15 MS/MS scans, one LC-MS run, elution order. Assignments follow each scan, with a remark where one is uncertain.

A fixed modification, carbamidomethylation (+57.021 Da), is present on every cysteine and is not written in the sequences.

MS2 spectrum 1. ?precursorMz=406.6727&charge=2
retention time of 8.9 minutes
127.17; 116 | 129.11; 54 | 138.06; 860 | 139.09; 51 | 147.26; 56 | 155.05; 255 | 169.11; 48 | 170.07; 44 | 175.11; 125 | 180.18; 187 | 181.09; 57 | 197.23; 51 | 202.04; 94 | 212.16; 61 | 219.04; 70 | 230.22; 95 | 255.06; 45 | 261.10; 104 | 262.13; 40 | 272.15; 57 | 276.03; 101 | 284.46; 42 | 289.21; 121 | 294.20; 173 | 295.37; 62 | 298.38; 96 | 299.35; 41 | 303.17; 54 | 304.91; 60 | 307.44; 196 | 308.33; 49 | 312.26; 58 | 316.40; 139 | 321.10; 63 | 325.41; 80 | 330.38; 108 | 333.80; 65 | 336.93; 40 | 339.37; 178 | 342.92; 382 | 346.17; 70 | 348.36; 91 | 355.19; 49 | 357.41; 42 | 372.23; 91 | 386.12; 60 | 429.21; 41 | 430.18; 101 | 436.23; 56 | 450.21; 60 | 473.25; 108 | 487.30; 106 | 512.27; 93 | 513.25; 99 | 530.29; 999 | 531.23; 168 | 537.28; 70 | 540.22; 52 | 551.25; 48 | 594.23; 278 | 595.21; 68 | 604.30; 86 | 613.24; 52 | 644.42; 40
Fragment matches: {"175.11": "y1", "289.21": "y2", "436.23": "y3", "537.28": "y4", "594.23": "y5", "219.04": "b2", "276.03": "b3", "272.15": "y2-NH3", "595.21": "y5 iso1"}
Possible peptides:
  AM(+15.99)GTM(+15.99)NR (90%)
PTMs: oxidation on M2 and oxidation on M5
Precursor error: -1.0 ppm
Organism: Homo sapiens
Order taken from the database: A1-M2

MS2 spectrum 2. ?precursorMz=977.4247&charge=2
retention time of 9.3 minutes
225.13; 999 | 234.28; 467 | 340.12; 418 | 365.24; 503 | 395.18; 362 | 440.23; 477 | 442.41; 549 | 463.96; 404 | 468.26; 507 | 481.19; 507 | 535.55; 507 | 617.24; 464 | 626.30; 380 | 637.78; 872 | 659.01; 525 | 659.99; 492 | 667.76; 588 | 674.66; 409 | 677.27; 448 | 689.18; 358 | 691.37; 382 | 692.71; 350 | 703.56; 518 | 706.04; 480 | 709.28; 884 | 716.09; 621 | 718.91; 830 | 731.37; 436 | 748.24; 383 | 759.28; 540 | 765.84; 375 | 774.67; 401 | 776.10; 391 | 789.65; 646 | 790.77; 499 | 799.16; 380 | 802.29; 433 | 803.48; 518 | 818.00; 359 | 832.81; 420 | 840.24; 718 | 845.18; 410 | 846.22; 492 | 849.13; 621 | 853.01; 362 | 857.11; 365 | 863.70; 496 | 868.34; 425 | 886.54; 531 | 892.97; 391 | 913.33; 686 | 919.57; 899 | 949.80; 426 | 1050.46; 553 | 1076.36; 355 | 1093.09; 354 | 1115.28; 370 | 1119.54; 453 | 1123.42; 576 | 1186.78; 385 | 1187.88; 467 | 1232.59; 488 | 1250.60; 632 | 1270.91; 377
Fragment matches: {"748.24": "y6", "1250.60": "y10", "225.13": "b2", "340.12": "b3", "468.26": "b5"}
Possible peptides:
  SHDGAVHKPYNCSHCGK (90%)
PTMs: only the fixed ones
Precursor error: -1.1 ppm
Organism: Homo sapiens
Order taken from the database: S1-H2, G4-A5, V6-H7, K8-N11, C12-K17

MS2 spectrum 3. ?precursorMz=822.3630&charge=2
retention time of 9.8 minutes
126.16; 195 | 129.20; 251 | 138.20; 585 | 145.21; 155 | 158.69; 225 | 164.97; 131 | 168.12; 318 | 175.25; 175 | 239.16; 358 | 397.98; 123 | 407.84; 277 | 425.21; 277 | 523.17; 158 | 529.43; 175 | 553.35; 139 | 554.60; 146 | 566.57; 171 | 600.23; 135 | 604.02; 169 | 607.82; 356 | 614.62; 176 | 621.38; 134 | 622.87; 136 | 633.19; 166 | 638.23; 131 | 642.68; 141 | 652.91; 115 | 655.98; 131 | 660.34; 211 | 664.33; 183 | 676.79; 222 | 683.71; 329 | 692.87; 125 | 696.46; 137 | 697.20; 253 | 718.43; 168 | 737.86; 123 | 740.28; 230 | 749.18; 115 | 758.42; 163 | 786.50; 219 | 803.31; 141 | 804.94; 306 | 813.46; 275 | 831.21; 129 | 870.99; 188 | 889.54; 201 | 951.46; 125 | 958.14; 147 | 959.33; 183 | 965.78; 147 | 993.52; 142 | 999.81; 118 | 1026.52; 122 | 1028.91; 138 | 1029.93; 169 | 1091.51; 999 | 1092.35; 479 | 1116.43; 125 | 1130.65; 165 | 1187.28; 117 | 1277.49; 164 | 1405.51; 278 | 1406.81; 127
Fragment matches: {"175.25": "y1", "600.23": "y5", "1091.51": "y9", "1405.51": "y12", "239.16": "b2", "425.21": "b4", "553.35": "b5", "1026.52": "b9-H2O", "1092.35": "y9 iso1"}
Possible peptides:
  HTGEKPYACAHCGR (95%)
PTMs: only the fixed ones
Precursor error: +1.3 ppm
Organism: Homo sapiens
Order taken from the database: H1-T2, G3-E4, P6-C9, A10-G13

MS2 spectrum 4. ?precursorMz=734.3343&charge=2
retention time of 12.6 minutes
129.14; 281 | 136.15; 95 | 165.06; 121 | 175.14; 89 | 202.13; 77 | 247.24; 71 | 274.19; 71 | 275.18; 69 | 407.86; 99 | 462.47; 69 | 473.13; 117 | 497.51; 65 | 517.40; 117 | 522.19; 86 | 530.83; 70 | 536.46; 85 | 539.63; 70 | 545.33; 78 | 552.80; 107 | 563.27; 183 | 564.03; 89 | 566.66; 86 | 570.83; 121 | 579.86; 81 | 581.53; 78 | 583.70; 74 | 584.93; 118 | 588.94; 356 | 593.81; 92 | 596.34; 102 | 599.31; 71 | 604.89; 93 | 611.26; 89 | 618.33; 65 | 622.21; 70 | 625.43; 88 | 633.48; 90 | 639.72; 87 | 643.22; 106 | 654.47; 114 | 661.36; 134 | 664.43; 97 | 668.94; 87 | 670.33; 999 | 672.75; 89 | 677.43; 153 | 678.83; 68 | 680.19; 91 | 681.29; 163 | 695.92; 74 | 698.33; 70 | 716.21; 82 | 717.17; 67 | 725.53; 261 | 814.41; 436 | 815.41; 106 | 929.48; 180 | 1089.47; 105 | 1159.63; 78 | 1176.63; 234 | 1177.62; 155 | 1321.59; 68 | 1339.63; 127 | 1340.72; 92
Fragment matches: {"175.14": "y1", "462.47": "y4", "563.27": "y5", "677.43": "y6", "814.41": "y7", "407.86": "y7^2+", "929.48": "y8", "1089.47": "y9", "1176.63": "y10", "588.94": "y10^2+", "1339.63": "y11", "670.33": "y11^2+", "536.46": "y9-H2O^2+", "1159.63": "y10-NH3", "1321.59": "y11-H2O", "661.36": "y11-H2O^2+", "274.19": "b2-H2O", "522.19": "b4-NH3", "725.53": "precursor-H2O^2+", "136.15": "immonium Y", "815.41": "y7 iso1", "1177.62": "y10 iso1", "1340.72": "y11 iso1"}
Possible peptides:
  KYSCDHNTSLSR (99%)
PTMs: only the fixed ones
Precursor error: -2.2 ppm
Organism: Homo sapiens
Order taken from the database: S9-S11

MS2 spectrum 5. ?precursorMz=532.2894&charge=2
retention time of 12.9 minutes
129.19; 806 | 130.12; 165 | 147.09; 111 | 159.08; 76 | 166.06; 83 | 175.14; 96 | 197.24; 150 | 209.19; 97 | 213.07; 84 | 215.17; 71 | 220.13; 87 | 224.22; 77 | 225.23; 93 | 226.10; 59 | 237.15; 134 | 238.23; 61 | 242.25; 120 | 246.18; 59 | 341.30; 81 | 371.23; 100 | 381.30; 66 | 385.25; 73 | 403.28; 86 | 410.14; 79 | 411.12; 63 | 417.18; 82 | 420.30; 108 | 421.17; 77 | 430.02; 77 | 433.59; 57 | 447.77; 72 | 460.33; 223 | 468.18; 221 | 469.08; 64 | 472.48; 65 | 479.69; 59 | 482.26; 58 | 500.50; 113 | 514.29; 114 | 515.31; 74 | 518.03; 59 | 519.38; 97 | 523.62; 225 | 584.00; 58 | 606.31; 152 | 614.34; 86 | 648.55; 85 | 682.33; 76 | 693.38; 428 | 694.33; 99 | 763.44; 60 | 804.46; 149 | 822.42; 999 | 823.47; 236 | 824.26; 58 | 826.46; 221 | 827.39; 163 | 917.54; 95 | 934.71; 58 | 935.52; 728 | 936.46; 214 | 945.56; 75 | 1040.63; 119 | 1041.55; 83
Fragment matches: {"175.14": "y1", "420.30": "y4", "519.38": "y5", "606.31": "y6", "693.38": "y7", "822.42": "y8", "935.52": "y9", "468.18": "y9^2+", "242.25": "b2", "371.23": "b3", "215.17": "y2-NH3", "917.54": "y9-H2O", "224.22": "b2-H2O", "225.23": "b2-NH3", "804.46": "y8-H2O or a8", "523.62": "precursor-H2O^2+", "694.33": "y7 iso1", "823.47": "y8 iso1", "936.46": "y9 iso1"}
Possible peptides:
  KLESSVSTGR (99%)
PTMs: none
Precursor error: -2.5 ppm
Organism: Homo sapiens
Order taken from the database: S7-G9

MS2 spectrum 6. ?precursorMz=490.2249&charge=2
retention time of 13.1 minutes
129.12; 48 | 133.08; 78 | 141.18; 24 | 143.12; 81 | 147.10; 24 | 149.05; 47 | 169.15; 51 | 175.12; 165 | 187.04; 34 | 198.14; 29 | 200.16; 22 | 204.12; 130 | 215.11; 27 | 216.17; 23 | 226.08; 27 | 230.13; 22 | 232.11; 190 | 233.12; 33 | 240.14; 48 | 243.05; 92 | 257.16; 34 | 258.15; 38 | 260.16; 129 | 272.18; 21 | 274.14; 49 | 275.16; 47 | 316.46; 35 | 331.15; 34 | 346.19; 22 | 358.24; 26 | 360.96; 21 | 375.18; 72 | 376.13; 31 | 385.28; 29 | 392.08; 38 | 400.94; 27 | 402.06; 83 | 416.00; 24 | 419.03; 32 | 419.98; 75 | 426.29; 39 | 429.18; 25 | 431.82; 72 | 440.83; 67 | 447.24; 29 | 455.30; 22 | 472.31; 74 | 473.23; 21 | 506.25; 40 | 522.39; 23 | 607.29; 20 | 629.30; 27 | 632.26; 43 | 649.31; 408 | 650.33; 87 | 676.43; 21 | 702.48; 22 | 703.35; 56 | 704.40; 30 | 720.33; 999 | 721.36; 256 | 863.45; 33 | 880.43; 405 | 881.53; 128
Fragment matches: {"175.12": "y1", "274.14": "y2", "375.18": "y3", "649.31": "y5", "720.33": "y6", "880.43": "y7", "260.16": "b2", "331.15": "b3", "257.16": "y2-NH3", "358.24": "y3-NH3", "472.31": "y4-NH3", "632.26": "y5-NH3", "703.35": "y6-NH3", "243.05": "b2-NH3", "232.11": "a2", "650.33": "y5 iso1", "704.40": "y6-NH3 iso1", "721.36": "y6 iso1", "881.53": "y7 iso1"}
Possible peptides:
  VCACNTVR (99%)
PTMs: only the fixed ones
Precursor error: -2.3 ppm
Organism: Homo sapiens
Order taken from the database: C4-N5

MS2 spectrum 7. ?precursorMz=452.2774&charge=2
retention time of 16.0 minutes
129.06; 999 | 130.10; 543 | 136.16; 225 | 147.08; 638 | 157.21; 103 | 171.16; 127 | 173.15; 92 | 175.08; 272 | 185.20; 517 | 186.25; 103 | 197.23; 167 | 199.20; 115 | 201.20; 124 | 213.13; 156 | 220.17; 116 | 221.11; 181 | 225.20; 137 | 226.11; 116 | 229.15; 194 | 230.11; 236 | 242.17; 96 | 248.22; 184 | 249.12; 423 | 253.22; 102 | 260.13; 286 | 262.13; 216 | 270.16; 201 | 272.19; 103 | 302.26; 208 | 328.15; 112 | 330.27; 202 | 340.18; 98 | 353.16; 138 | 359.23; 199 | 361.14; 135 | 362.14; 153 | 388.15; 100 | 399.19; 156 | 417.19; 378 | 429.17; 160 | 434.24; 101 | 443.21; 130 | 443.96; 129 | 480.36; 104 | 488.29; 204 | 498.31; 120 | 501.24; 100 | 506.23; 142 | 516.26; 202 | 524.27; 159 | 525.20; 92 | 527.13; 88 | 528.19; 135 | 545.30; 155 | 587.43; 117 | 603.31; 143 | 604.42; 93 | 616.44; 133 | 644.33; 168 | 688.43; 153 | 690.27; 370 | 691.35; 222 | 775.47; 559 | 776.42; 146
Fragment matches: {"147.08": "y1", "260.13": "y2", "359.23": "y3", "488.29": "y4", "587.43": "y5", "688.43": "y6", "775.47": "y7", "545.30": "b5", "644.33": "b6", "129.06": "y1-H2O", "242.17": "y2-H2O", "399.19": "b4-NH3", "528.19": "b5-NH3", "443.21": "precursor-H2O^2+", "776.42": "y7 iso1"}
Possible peptides:
  KSTVEVIK (99%)
PTMs: none
Precursor error: -3.8 ppm
Organism: Homo sapiens
Order taken from the database: none

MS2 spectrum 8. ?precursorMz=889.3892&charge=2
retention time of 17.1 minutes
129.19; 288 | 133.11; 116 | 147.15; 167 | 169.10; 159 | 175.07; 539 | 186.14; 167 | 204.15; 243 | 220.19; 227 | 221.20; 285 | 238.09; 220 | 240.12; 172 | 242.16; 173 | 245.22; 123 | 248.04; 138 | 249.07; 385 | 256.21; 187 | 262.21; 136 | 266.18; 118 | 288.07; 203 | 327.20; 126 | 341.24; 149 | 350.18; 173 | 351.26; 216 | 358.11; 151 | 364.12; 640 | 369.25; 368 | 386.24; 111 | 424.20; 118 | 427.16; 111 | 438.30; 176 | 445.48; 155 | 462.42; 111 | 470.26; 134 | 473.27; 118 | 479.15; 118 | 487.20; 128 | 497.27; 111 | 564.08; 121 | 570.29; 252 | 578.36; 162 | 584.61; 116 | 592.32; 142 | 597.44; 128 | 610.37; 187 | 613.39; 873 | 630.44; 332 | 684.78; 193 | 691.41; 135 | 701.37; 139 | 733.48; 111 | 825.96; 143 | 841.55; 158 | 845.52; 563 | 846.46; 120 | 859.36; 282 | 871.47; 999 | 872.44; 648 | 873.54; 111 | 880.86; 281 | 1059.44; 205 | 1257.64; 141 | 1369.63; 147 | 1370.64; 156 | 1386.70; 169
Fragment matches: {"147.15": "y1", "204.15": "y2", "364.12": "y3", "564.08": "y5", "613.39": "y10^2+", "266.18": "b2", "424.20": "b4", "129.19": "y1-H2O", "186.14": "y2-H2O", "248.04": "b2-H2O", "249.07": "b2-NH3", "350.18": "b3-NH3", "691.41": "b6-H2O", "238.09": "a2"}
Possible peptides:
  QHTGERPFTCAECGK (99%)
PTMs: only the fixed ones
Precursor error: -1.9 ppm
Organism: Homo sapiens
Order taken from the database: Q1-H2, T3-G4, R6-C10, A11-E12

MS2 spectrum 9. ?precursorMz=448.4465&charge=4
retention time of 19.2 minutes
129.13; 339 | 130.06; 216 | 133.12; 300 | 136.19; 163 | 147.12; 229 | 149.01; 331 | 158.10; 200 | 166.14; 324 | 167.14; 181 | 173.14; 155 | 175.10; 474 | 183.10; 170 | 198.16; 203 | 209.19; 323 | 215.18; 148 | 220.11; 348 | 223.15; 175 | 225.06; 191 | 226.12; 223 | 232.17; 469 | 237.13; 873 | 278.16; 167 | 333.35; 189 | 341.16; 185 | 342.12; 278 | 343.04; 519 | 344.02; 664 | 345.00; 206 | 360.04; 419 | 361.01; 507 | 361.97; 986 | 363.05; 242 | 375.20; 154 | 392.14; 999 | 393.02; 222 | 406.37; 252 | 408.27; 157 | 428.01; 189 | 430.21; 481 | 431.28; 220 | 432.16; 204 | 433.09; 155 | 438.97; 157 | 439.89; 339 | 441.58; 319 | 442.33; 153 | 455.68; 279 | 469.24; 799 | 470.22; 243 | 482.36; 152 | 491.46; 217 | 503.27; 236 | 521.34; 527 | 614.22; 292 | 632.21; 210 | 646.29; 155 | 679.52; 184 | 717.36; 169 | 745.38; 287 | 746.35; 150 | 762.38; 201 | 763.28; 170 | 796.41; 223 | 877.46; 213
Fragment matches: {"175.10": "y1", "232.17": "y2", "392.14": "y3", "521.34": "y4", "441.58": "y7^2+", "237.13": "b2", "455.68": "b8^2+", "491.46": "b9^2+", "158.10": "y1-NH3", "745.38": "b7-H2O", "209.19": "a2", "393.02": "y3 iso1", "746.35": "b7-H2O iso1"}
Possible peptides:
  VHSGERPFACEECGR (99%)
PTMs: only the fixed ones
Precursor error: -3.1 ppm
Organism: Homo sapiens
Order taken from the database: V1-H2, S3-F8, C10-E11

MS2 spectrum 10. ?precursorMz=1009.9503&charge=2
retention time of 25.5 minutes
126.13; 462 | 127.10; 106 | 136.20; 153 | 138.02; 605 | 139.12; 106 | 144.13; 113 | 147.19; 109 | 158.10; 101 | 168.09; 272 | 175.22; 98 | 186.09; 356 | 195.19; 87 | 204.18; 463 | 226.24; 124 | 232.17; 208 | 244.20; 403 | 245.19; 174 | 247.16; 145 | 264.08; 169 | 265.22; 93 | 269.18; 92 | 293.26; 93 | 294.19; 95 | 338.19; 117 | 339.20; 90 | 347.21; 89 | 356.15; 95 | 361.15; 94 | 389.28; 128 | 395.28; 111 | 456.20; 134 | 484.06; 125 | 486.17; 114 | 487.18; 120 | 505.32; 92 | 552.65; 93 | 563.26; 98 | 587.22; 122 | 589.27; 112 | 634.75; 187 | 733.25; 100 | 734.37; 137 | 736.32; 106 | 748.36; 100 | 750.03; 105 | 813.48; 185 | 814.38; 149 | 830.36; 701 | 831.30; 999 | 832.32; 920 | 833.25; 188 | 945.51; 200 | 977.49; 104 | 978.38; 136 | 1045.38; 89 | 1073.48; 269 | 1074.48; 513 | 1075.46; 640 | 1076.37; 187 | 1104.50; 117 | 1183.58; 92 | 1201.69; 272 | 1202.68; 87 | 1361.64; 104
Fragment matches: {"232.17": "y2", "347.21": "y3", "563.26": "y5", "813.48": "y7", "1104.50": "y10", "1201.69": "y11", "1361.64": "y12", "831.30": "y15^2+", "1183.58": "y11-H2O", "147.19": "a2", "244.20": "a3", "158.10": "y1-NH3 or b2-NH3", "175.22": "y1 or b2", "1202.68": "y11 iso1"}
Possible peptides:
  SSPSEGLCPPGHHISEDGR (99%)
PTMs: only the fixed ones
Precursor error: -2.6 ppm
Organism: Homo sapiens
Order taken from the database: S1-S4, E5-L7, P10-H12, H13-I14, S15-E16, G18-R19

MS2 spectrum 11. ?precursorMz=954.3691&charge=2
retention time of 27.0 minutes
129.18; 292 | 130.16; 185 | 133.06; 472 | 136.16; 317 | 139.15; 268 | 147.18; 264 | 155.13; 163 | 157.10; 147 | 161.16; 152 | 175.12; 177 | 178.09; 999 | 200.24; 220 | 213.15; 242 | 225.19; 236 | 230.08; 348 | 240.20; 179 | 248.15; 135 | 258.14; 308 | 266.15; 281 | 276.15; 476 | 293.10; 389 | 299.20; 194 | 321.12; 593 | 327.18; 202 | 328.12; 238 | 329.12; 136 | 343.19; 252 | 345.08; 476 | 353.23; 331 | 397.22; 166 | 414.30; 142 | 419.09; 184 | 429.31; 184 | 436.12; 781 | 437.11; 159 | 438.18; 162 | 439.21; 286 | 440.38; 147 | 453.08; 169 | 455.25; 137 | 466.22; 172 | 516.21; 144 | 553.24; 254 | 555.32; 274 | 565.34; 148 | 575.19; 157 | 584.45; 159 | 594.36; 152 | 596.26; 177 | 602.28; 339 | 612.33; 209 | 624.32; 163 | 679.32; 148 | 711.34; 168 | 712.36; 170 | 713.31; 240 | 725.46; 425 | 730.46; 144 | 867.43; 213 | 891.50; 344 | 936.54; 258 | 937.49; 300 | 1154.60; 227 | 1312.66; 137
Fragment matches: {"147.18": "y1", "276.15": "y2", "439.21": "y3", "602.28": "y4", "730.46": "y5", "867.43": "y6", "1154.60": "y9", "1312.66": "y11", "321.12": "b2", "436.12": "b3", "596.26": "b4", "129.18": "y1-H2O", "258.14": "y2-H2O", "712.36": "y5-H2O", "713.31": "y5-NH3", "133.06": "a1", "293.10": "a2", "136.16": "immonium Y", "437.11": "b3 iso1"}
Possible peptides:
  CCDCSASLSHQYYEK (99%)
PTMs: only the fixed ones
Precursor error: -2.5 ppm
Organism: Homo sapiens
Order taken from the database: S5-A6, S7-S9

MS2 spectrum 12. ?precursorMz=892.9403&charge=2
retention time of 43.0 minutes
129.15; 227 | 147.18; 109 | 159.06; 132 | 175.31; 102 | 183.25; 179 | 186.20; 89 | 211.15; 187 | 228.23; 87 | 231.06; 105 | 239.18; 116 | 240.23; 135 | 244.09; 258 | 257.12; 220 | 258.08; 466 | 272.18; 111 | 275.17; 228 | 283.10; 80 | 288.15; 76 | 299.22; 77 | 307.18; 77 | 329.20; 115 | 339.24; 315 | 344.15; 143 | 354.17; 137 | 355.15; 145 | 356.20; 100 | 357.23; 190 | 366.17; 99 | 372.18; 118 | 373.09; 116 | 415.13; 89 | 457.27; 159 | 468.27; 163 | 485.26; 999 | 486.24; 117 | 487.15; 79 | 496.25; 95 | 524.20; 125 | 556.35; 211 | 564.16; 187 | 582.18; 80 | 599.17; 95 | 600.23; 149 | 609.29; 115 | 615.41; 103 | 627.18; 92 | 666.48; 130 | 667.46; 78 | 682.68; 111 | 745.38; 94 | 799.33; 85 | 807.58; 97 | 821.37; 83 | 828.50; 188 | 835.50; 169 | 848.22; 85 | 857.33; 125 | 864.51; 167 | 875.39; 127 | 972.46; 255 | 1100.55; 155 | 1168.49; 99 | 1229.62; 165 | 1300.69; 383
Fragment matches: {"147.18": "y1", "275.17": "y2", "556.35": "y5", "1300.69": "y11", "186.20": "b2", "372.18": "b3", "600.23": "b5", "857.33": "b7", "972.46": "b8", "1100.55": "b9", "1229.62": "b10", "129.15": "y1-H2O", "257.12": "y2-H2O", "258.08": "y2-NH3", "1168.49": "y10-NH3", "354.17": "b3-H2O", "355.15": "b3-NH3", "582.18": "b5-H2O", "344.15": "a3", "457.27": "a4", "468.27": "b4-NH3 or y4-NH3", "485.26": "y4 or b4", "159.06": "immonium W"}
Possible peptides:
  KGWLDQEDQEAPLQK (99%)
PTMs: none
Precursor error: -4.5 ppm
Organism: Homo sapiens
Order taken from the database: K1-G2, Q6-E7, A11-L13

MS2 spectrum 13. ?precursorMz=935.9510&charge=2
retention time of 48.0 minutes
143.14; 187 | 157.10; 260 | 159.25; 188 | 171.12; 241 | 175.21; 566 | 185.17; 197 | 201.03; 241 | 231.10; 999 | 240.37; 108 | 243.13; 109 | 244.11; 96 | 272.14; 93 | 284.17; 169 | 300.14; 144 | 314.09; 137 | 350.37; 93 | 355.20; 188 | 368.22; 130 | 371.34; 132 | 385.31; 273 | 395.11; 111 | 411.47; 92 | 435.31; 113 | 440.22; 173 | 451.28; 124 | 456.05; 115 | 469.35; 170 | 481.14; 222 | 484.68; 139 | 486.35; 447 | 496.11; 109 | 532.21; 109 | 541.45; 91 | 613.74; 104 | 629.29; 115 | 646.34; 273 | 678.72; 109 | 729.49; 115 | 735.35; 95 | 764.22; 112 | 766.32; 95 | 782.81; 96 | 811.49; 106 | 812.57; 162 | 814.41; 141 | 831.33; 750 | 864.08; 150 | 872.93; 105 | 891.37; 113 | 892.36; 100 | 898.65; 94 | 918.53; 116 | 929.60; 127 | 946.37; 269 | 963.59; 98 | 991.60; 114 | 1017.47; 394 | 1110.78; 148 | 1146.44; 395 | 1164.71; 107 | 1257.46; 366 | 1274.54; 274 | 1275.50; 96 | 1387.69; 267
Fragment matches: {"175.21": "y1", "486.35": "y4", "646.34": "y5", "831.33": "y7", "946.37": "y8", "1017.47": "y9", "1146.44": "y10", "1274.54": "y11", "1387.69": "y12", "171.12": "b2", "284.17": "b3", "355.20": "b4", "157.10": "y1-H2O", "272.14": "y2-H2O", "629.29": "y5-NH3", "143.14": "a2", "1275.50": "y11 iso1"}
Possible peptides:
  VALAELQEADGQCPVDR (99%)
PTMs: only the fixed ones
Precursor error: -0.9 ppm
Organism: Homo sapiens
Order taken from the database: V1-A2, G11-Q12, P14-D16

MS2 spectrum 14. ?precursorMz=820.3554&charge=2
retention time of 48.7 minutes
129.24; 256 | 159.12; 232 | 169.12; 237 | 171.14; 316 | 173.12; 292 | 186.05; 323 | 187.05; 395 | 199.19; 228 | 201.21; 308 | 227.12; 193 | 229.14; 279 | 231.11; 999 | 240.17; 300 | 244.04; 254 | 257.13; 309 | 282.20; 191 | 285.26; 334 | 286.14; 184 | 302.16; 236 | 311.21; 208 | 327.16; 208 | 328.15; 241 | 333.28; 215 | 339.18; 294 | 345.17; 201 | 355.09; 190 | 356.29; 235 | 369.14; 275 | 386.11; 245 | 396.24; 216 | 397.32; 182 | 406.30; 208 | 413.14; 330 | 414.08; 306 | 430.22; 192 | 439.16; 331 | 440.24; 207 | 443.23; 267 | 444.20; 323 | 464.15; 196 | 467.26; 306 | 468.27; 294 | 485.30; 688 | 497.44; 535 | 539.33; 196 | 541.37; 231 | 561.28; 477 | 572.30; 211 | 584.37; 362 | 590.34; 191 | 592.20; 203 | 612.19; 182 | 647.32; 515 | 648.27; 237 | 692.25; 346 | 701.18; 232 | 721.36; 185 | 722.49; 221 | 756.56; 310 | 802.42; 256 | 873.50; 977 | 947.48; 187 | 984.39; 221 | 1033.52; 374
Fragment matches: {"333.28": "y2", "590.34": "y4", "647.32": "y5", "873.50": "y7", "1033.52": "y8", "187.05": "b2", "572.30": "y4-H2O", "169.12": "b2-H2O", "355.09": "b4-H2O", "345.17": "a4", "648.27": "y5 iso1"}
Possible peptides:
  EGVSSFCPEGEQWK (99%)
PTMs: only the fixed ones
Precursor error: -1.3 ppm
Organism: Homo sapiens
Order taken from the database: E1-G2, V3-F6, P8-E9, E11-Q12, W13-K14

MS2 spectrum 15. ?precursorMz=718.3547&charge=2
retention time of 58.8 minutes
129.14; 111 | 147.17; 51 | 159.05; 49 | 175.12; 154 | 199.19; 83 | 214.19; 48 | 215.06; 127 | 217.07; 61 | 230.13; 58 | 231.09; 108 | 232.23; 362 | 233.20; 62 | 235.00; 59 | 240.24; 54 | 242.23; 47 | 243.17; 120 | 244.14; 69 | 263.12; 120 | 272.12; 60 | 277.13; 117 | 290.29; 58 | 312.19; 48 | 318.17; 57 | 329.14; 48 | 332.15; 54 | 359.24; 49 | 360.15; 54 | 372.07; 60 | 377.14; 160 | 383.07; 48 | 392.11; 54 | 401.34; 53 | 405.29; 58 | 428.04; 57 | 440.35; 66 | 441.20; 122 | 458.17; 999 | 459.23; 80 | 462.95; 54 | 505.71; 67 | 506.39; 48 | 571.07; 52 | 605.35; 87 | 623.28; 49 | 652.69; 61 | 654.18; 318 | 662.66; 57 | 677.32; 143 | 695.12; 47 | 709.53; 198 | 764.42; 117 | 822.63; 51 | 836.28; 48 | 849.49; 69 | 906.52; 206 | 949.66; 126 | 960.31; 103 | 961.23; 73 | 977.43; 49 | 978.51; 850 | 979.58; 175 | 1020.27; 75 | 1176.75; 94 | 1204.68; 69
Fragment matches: {"147.17": "y1", "978.51": "y8", "654.18": "y11^2+", "359.24": "b3", "458.17": "b4", "949.66": "b8", "1176.75": "b10", "129.14": "y1-H2O", "242.23": "y2-H2O", "243.17": "y2-NH3", "440.35": "b4-H2O", "441.20": "b4-NH3", "709.53": "precursor-H2O^2+", "459.23": "b4 iso1", "979.58": "y8 iso1"}
Possible peptides:
  QDDVQEAYNLIK (40%)
  QNGSAWARSTTTR (15%)

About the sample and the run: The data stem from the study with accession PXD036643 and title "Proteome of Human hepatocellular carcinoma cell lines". Sample source (organism): Homo sapiens. Experimental condition: run type: fraction series; strain: HCCLM3; material: cultured cells; health: hepatocellular carcinoma; medium: DMEM with 10% fetal bovine serum; extract: whole-cell lysate tryptic peptides, high-pH reversed-phase fractionated; fraction: 2. For digestion, trypsin was used. Spectra were recorded on Q Exactive HF using HCD fragmentation. Fragment tolerance: 0.5 m/z.